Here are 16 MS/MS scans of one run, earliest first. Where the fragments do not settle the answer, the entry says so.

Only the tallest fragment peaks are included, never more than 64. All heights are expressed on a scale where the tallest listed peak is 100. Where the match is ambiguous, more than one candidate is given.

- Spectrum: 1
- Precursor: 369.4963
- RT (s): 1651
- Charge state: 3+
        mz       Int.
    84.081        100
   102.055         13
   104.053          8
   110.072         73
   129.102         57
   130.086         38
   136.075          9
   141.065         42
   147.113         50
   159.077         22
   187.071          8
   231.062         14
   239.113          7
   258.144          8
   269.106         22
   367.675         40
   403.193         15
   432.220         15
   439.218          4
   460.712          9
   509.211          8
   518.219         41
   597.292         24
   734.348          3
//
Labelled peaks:
  147.113 y1 +K
  439.218 y3 +YE
  597.292 y5 +SA
  734.348 y6 +H
  367.675 y6^2+
  403.193 y7^2+ +A
  460.712 y8^2+ +D
  518.219 y9^2+ +D
  187.071 b2 +AD
  129.102 y1-H2O
  130.086 y1-NH3
  258.144 y2-H2O
  509.211 y9-H2O^2+
  159.077 a2
  231.062 DD internal
  84.081 immonium K-NH3
  102.055 immonium E
  110.072 immonium H
  136.075 immonium Y
ID: ADDAHSAYEK - 0.99
PTMs: none; Calculated monoisotopic mass: 1105.4676 Da; Intensity explained: 85%; Bond coverage: 7 of 9; From protein: Ancillary SecYEG translocon subunit (PP_0855, Q88PJ5)

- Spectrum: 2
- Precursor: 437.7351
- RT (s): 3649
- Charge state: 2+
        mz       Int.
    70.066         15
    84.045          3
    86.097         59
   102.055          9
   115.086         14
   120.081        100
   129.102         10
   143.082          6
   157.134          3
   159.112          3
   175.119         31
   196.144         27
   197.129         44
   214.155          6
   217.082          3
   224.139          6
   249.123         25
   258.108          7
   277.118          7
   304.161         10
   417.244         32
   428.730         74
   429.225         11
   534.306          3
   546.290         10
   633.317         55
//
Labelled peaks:
  175.119 y1 +R
  304.161 y2 +E
  417.244 y3 +L
  546.290 y4 +E
  633.317 y5 +S
  224.139 b2-H2O
  214.155 a2
  428.730 parent-H2O^2+
  429.225 parent-NH3^2+
  217.082 SE internal
  84.045 immonium E-H2O
  86.097 immonium L/I
  102.055 immonium E
ID: QLSELER - 0.90
PTMs: none; Calculated monoisotopic mass: 873.4556 Da; Intensity explained: 54%; Bond coverage: 5 of 6

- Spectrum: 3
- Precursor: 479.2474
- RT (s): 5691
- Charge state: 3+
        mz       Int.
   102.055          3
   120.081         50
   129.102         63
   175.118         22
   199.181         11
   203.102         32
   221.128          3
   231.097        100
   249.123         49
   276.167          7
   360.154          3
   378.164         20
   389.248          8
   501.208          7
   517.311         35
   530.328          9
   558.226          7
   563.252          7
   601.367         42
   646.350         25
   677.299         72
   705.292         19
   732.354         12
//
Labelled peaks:
  175.118 y1 +R
  276.167 y2 +T
  389.248 y3 +L
  517.311 y4 +Q
  646.350 y5 +E
  563.252 b4
  677.299 b5 +N
  102.055 immonium E
ID: NRYENIEQLTR - 0.99
PTMs: none; Calculated monoisotopic mass: 1434.7215 Da; Intensity explained: 30%; Bond coverage: 7 of 10; From protein: 7-carboxy-7-deazaguanine synthase (queE, Q88NI4)

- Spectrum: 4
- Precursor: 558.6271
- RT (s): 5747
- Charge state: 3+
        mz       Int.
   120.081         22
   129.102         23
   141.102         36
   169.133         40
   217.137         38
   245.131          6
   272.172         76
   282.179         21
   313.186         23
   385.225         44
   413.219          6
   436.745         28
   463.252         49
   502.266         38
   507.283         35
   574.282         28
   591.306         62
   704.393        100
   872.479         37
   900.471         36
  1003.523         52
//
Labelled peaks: no ion series assigned
ID: no reliable match

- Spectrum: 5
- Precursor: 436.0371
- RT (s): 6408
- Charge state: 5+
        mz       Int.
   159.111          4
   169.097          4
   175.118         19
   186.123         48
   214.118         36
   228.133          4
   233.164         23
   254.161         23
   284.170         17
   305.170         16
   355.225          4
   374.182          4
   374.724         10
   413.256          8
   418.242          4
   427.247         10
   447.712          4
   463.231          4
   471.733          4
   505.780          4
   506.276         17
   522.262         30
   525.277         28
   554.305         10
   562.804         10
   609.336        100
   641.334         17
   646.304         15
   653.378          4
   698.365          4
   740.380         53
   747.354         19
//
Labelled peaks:
  284.170 y2 +HK
  609.336 y5 +PEV
  305.170 y5^2+
  740.380 y6 +M
  254.161 b2 +RP
  525.277 b5 +VGD
  653.378 b6 +K
  427.247 b8^2+ +LS
  374.724 b7-H2O^2+
  418.242 b8-H2O^2+
  186.123 VN-CO internal
  214.118 VN internal
  463.231 PEVH internal
ID: RPVGDKLSVNGVDVMPEVHK - 0.90
PTMs: none; Calculated monoisotopic mass: 2175.1470 Da; Intensity explained: 63%; Bond coverage: 7 of 19; From protein: Glucose-6-phosphate isomerase (pgi, A0ABD7BGR4)

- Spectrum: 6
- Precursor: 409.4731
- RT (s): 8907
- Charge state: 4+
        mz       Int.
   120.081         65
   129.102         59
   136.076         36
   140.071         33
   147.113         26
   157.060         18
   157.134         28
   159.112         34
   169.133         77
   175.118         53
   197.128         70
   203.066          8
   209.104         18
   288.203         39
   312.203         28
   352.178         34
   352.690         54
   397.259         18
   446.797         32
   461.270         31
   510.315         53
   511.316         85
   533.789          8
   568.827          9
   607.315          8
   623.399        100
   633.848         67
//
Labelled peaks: no ion series assigned
ID: unidentified

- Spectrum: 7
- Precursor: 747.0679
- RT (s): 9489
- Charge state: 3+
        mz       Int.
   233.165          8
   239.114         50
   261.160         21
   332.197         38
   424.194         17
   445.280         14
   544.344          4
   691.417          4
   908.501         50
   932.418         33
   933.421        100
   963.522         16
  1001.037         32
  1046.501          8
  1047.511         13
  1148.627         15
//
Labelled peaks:
  963.522 y8
  1148.627 y10 +GK
  908.501 y17^2+
  1001.037 y19^2+ +GQ
  239.114 b2 +TH
  424.194 b4 +GQ
ID: THGQPASPTTLGKELANVVYR - 0.60

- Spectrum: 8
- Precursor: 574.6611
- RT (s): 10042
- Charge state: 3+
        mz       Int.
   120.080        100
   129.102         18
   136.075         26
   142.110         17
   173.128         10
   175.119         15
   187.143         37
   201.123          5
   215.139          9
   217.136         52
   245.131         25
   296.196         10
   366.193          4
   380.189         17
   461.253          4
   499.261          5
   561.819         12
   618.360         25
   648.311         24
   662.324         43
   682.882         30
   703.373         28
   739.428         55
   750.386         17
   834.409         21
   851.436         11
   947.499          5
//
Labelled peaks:
  175.119 y1 +R
  561.819 y11^2+
  618.360 y12^2+ +L
  682.882 y13^2+ +E
  739.428 y14^2+ +L
  245.131 b2 +ML
  217.136 a2
ID: MLLELGRPPAGLEAVR - 0.90
PTMs: none; Calculated monoisotopic mass: 1720.9658 Da; Intensity explained: 34%; Bond coverage: 5 of 15; From protein: Phosphoglycolate phosphatase (PP_0416, Q88QS2)

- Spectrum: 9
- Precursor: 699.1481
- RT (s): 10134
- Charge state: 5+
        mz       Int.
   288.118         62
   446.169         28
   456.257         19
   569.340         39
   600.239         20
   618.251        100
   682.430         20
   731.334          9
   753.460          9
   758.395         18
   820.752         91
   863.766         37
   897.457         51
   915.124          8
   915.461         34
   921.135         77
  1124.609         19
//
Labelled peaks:
  456.257 y4
  569.340 y5 +I
  682.430 y6 +I
  753.460 y7 +A
  1124.609 y11
  820.752 y23^3+
  863.766 y24^3+ +E
  897.457 y25^3+ +T
  921.135 y26^3+ +A
  288.118 b3 +TAD
  618.251 b6 +MQA
  731.334 b7 +I
  600.239 b6-H2O
  446.169 ADMQ internal
ID: TADMQAIATEGMSQGLDKDYLKADNAAIIAHTK - 0.90
PTMs: none; Calculated monoisotopic mass: 3490.7072 Da; Intensity explained: 91%; Bond coverage: 11 of 32; From protein: Azurin (PP_4870, Q88DF5)

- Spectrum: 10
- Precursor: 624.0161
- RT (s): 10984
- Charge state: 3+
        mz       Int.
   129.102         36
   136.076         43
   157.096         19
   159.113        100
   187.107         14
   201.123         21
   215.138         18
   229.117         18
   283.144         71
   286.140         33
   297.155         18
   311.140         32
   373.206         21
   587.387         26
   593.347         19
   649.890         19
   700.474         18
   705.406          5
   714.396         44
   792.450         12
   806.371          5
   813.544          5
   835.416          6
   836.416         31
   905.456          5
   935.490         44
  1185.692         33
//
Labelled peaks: no ion series assigned
ID: unassigned

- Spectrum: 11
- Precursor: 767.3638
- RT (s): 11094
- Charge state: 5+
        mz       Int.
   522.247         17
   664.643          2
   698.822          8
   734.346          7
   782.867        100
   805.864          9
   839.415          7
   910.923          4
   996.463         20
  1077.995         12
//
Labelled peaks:
  698.822 y10^2+
  734.346 y11^2+ +A
  782.867 y12^2+ +P
  522.247 y12^3+
  839.415 y13^2+ +L
  805.864 b15^2+
  910.923 b17^2+ +PL
  996.463 b19^2+ +NG
  664.643 b19^3+
  1077.995 b20^2+ +Y
ID: GVRPDMVTDQTSAHDPLNGYLPAGWTWEQYRDR as its M+1 isotope - 0.60

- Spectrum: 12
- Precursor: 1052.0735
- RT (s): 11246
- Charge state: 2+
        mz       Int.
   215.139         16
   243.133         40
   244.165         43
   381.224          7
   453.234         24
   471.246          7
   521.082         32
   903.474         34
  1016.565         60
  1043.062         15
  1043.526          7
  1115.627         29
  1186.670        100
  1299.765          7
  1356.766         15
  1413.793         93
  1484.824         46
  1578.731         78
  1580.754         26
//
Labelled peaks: no ion series assigned
ID: unidentified
Some peaks fit a peptide that may have been co-isolated: ELIDFAGGIAVLNTGHLHPK/2 at m/z 1051.57, with b2 243.133, y2 244.165, y3 381.224, b4 471.246, y8 903.474, y9 1016.565, y10 1115.627, y11 1186.670, y13 1356.766, y14 1413.793, y15 1484.824

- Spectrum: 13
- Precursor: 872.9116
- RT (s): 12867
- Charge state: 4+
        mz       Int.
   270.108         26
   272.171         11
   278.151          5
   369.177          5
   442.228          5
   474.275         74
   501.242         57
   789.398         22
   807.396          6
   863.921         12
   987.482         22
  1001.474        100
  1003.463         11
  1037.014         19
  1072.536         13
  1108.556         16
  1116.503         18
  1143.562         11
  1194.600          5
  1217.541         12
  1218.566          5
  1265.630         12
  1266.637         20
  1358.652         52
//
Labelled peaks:
  278.151 y2 +MK
  474.275 y4 +PV
  789.398 y6 +WE
  1001.474 y8 +PD
  501.242 y8^2+
  1116.503 y9 +D
  1217.541 y10 +T
  442.228 b4
  1358.652 b12
  863.921 b16^2+
  270.108 PGD internal
  369.177 PGDV internal
ID: VINDVSEMDKVQPGDVLVSDMTDPDWEPVMK - 0.90
PTMs: none; Calculated monoisotopic mass: 3487.6197 Da; Intensity explained: 72%; Bond coverage: 9 of 30; From protein: Phosphoenolpyruvate synthase (ppsA, Q88L53)

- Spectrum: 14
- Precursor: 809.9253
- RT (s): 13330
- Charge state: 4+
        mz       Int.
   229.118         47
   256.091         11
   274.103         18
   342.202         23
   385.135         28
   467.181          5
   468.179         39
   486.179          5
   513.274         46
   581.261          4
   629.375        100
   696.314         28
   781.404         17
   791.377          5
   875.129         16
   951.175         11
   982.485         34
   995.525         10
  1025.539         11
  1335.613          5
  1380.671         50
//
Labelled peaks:
  629.375 y5
  1025.539 y9
  513.274 y9^2+
  1380.671 y12 +PEE
  982.485 y18^2+
  875.129 y24^3+
  274.103 b3 +DGT
  781.404 y14-H2O^2+
  256.091 b3-H2O
ID: DGTLNLTGLFKLPASEAKPEEPPSDPFPLR - 0.60

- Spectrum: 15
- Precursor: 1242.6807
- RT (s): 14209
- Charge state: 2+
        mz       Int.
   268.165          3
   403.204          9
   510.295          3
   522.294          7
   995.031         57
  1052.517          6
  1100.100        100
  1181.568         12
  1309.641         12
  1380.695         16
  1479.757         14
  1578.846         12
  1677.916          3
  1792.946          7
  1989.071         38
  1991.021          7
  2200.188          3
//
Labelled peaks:
  1052.517 y10
  1181.568 y11 +E
  1309.641 y12 +K
  1380.695 y13 +A
  1479.757 y14 +V
  1578.846 y15 +V
  1677.916 y16 +V
  1792.946 y17 +D
  1989.071 y19 +PV
  995.031 y19^2+
  1100.100 y21^2+ +PL
  268.165 b3-H2O
  510.295 PVDVV internal
  522.294 PLPVD internal
ID: VSVPLPVDVVVAKEFAESAEATVK - 0.90
PTMs: none; Calculated monoisotopic mass: 2483.3523 Da; Intensity explained: 94%; Bond coverage: 10 of 23; From protein: Phosphoglycerate kinase (pgk, Q88D64)

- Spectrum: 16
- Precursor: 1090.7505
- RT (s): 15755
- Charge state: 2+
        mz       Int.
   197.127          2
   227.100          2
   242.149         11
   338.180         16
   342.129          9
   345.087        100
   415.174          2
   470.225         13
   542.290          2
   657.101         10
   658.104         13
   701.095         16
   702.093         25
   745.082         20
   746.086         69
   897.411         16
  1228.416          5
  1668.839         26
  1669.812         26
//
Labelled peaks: no ion series assigned
ID: unidentified

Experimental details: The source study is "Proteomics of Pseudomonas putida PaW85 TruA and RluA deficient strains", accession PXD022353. Source organism: Pseudomonas putida KT2440. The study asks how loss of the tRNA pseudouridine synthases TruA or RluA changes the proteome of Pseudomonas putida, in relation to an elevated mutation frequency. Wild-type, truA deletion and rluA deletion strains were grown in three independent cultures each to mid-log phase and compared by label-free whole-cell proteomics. The sample: strain: PaW85 (KT2440 isogenic); material: whole cells; genotype: wild type; medium: M9 glucose + casamino acids; time: mid-log phase. Protein digestion was performed with trypsin. The spectra were recorded on LTQ Orbitrap XL.